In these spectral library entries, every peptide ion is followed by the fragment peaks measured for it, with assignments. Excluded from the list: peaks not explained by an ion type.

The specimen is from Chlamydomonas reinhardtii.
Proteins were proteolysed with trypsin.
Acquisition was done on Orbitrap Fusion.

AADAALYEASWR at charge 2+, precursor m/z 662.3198
115.086 / 116 "a2", 175.119 / 194 "y1", 187.071 / 125 "AD internal", 258.108 / 583 "b3", 329.145 / 407 "b4", 361.197 / 148 "y2"
371.192 / 173 "DAAL internal", 400.182 / 347 "b5", 448.230 / 103 "y3", 513.264 / 106 "b6", 519.267 / 196 "y4", 648.310 / 327 "y5"
811.372 / 999 "y6", 924.455 / 855 "y7", 995.494 / 369 "y8", 1181.554 / 122 "y10"
Certainty: 99%

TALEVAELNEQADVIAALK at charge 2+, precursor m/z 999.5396
173.092 / 462 "b2", 286.176 / 325 "b3", 314.171 / 373 "ALE internal", 331.234 / 298 "y3", 402.269 / 277 "y4", 415.218 / 999 "b4"
515.354 / 288 "y5", 614.421 / 351 "y6", 1171.625 / 821 "y11", 1284.716 / 389 "y12", 1413.764 / 547 "y13", 1484.796 / 985 "y14"
Certainty: 99%

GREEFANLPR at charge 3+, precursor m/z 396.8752
120.081 / 818 "immonium F", 175.119 / 361 "y1", 197.103 / 152 "b2-17", 255.145 / 418 "y2-17", 272.172 / 762 "y2", 385.256 / 377 "y3"
444.220 / 127 "a4", 472.215 / 734 "b4", 482.272 / 388 "y4-17", 499.299 / 999 "y4", 553.309 / 250 "y5-17", 570.336 / 273 "y5"
619.283 / 635 "b5", 690.319 / 157 "b6", 804.363 / 412 "b7", 900.412 / 124 "b8-17"
Certainty: 99%

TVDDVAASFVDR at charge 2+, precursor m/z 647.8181
173.128 / 999 "a2", 175.119 / 225 "y1", 201.123 / 262 "b2", 316.150 / 81 "b3", 330.130 / 81 "VDD internal", 413.164 / 89 "b4-18"
431.177 / 181 "b4", 512.235 / 101 "b5-18", 623.314 / 207 "y5", 694.352 / 276 "y6", 765.389 / 717 "y7", 864.455 / 127 "y8"
865.462 / 128 "y8 iso1", 979.488 / 89 "y9", 1094.511 / 664 "y10"
Certainty: 99%